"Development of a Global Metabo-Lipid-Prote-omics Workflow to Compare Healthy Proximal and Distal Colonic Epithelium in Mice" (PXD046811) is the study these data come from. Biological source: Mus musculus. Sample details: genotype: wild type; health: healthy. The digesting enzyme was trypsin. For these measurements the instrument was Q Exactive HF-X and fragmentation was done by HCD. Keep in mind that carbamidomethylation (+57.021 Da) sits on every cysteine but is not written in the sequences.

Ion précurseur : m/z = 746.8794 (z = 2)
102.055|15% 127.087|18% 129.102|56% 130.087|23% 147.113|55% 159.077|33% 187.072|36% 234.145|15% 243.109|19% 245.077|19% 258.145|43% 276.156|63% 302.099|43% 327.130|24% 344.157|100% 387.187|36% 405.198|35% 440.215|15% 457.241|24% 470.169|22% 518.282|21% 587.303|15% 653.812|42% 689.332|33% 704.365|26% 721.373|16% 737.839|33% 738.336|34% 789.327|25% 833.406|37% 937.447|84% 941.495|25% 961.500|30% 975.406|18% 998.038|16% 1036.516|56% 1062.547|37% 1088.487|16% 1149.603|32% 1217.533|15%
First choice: [+43.0058]-DGKLVSESSDVVSK
Estimated confidence: 20%
Also possible: DGK[+43.0058]LVSESSDVVSK (20%); anything else (60%)
Interpreted peaks for the first candidate:
y1: 147.11
y2: 234.15
y7: 721.37
y9: 937.45
y10: 1036.52
y11: 1149.60
b3: 344.16
b4: 457.24
y1-H2O: 129.10
y1-NH3: 130.09
b3-NH3: 327.13
b4-NH3: 440.22
imm. E: 102.06